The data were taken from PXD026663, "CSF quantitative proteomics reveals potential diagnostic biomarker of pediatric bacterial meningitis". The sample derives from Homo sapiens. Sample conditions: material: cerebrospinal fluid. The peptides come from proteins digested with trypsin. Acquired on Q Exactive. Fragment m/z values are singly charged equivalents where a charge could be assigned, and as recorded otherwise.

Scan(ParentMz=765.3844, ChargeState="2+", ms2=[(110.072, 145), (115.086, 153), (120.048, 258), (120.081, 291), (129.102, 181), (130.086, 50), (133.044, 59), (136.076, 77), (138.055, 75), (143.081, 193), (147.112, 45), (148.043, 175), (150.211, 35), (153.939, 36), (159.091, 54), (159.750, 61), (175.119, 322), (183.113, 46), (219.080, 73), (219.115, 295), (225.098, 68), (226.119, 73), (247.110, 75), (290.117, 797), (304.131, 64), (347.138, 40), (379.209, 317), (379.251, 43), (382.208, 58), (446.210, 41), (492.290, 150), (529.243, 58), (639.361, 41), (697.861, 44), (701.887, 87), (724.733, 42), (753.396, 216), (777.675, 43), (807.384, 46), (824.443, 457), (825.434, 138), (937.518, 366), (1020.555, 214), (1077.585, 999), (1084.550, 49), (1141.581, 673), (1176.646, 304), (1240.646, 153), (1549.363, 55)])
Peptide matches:
* AAM[+15.9949]VGM[+15.9949]LANFLGFR - 99%
Precursor mass error: +0.8 ppm; Backbone bonds with an ion: 11 of 13; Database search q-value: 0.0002; Taxon: Homo sapiens; Precursor neutral mass: 1528.754 Da
What each peak is:
a2	115.086
immonium F	120.081
b2	143.081
y1	175.119
AM[+15.9949] internal	219.080
M[+15.9949]V-CO internal	219.115
b3-CH4SO	226.119
M[+15.9949]V internal	247.110
b3	290.117
M[+15.9949]VG internal	304.131
y3	379.209
b5-CH4SO	382.208
b5	446.210
y4	492.290
b6-CH4SO	529.243
y5	639.361
y6	753.396
y7	824.443
y8	937.518
y9-CH4SO	1020.555
y10-CH4SO	1077.585
y9	1084.550
y10	1141.581
y11-CH4SO	1176.646
y11	1240.646